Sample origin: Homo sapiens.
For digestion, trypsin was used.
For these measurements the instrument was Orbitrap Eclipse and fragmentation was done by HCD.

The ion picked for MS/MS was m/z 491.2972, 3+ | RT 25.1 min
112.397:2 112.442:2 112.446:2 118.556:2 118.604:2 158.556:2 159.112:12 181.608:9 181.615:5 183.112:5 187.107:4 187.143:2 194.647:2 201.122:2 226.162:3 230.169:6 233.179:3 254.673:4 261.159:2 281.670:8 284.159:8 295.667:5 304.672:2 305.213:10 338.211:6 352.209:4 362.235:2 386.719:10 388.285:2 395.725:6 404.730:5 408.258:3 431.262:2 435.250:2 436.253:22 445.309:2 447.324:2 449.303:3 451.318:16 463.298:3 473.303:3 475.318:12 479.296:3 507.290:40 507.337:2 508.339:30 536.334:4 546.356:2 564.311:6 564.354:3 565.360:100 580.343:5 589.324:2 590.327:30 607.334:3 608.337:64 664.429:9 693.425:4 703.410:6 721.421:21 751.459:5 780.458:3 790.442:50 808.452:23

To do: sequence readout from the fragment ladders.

Precursor m/z 491.2972, charge 3+, neutral mass 1470.870 Da.

y ions: C-terminus first, starting mass water plus a proton (19.018):
y1 451.318: +432.300 = K(+304.21)
y2 508.339: +57.021 = G
y3 565.360: +57.021 = G
y4 664.429: +99.069 = V
y5 751.459: +87.030 = S
Subtracting the last y ion from MH+: 720.42 = a gap (residues unknown)

b ions: N-terminus first, starting mass one proton (1.007):
b1 436.253: +435.246 = M with the terminal +304.21
b2 507.290: +71.037 = A
b3 608.337: +101.047 = T
b4 721.421: +113.084 = L/I
b5 808.452: +87.031 = S

Matched to [+304.2071]-MATLSVGGK[+304.2071], 1470.873 Da calc. The masses do not tell L from I, so that choice is not read from the ladders.

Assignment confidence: 0.99
Assigned peaks: 159.112 = internal SV-28, 183.112 = internal LS-18, 187.107 = internal SV, 201.122 = internal LS, 226.162 = y(1)^2, 254.673 = y(2)^2, 305.213 = tag ion, 408.258 = a(1), 436.253 = b(1), 451.318 = y(1), 479.296 = a(2), 507.290 = b(2), 508.339 = y(2), 565.360 = y(3), 580.343 = a(3), 590.327 = b(3)-18, 608.337 = b(3), 664.429 = y(4), 693.425 = a(4), 703.410 = b(4)-18, 721.421 = b(4), 751.459 = y(5), 780.458 = a(5), 790.442 = b(5)-18, 808.452 = b(5)